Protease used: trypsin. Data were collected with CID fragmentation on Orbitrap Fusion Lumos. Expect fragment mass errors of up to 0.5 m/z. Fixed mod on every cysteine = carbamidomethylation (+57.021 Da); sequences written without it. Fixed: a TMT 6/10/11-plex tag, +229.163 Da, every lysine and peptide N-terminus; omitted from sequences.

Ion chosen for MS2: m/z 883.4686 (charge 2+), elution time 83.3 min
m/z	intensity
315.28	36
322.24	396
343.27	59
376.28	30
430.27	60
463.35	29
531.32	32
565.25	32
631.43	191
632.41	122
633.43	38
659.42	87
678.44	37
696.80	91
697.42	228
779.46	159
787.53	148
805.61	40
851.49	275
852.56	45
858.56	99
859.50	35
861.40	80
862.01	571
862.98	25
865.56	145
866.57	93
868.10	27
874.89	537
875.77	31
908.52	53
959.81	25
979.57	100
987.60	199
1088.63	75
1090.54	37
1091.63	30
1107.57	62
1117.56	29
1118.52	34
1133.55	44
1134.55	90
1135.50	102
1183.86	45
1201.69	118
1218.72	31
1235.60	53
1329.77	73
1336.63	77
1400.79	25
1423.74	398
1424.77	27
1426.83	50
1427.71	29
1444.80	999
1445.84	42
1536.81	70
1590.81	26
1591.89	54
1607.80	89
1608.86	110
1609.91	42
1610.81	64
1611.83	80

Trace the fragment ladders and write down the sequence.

At charge 2+, a precursor m/z of 883.4686 gives a neutral mass of 1764.923 Da.

Reading from the C-terminal end, the y series starts at water plus a proton (19.018):
y2 322.24: +303.22 = tentatively F + R, or M(+15.99) + R, order unknown
y4 565.25: +243.01 = tentatively D + Q, or E + N, or G + W, or R + S, order unknown
y5 678.44: +113.19 = L/I
y6 779.46: +101.02 = T
y7 908.52: +129.06 = E
y8 979.57: +71.05 = A
y9 1107.57: +128.00 = Q
y10 1235.60: +128.03 = Q
y11 1336.63: +101.03 = T
y12 1423.74: +87.11 = S
MH+ minus the last y ion: 342.19 = L/I with the terminal +229.16

Series: b; read from: N-terminus; start: a proton (1.007):
b1 343.27: +342.26 = L/I with the terminal +229.16
b2 430.27: +87.00 = S
b3 531.32: +101.05 = T
b4 659.42: +128.10 = Q
b5 787.53: +128.11 = Q
b6 858.56: +71.03 = A
b7 987.60: +129.04 = E
b8 1088.63: +101.03 = T
b9 1201.69: +113.06 = L/I
b10 1329.77: +128.08 = Q
b11 1444.80: +115.03 = D
b12 1591.89: +147.09 = F
Delta (MH+ - H2O - last b): 156.03 = R

ISTQQAETLQDFR is the matched peptide, and its calculated mass is 1764.921 Da. The masses do not tell L from I, so that choice is not read from the ladders.

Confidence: 0.99
Fragment ions: 322.24 [y2], 565.25 [y4], 678.44 [y5], 779.46 [y6], 908.52 [y7], 979.57 [y8], 1107.57 [y9], 1235.60 [y10], 1336.63 [y11], 1423.74 [y12], 343.27 [b1], 430.27 [b2], 531.32 [b3], 659.42 [b4], 787.53 [b5], 858.56 [b6], 987.60 [b7], 1088.63 [b8], 1201.69 [b9], 1329.77 [b10], 1444.80 [b11], 1591.89 [b12], 1090.54 [y9-NH3], 1218.72 [y10-NH3], 1426.83 [b11-H2O], 315.28 [a1], 631.43 [a4], 874.89 [parent-H2O^2+], 859.50 [b6 isotope], 1091.63 [y9-NH3 isotope], 1424.77 [y12 isotope], 1445.84 [b11 isotope]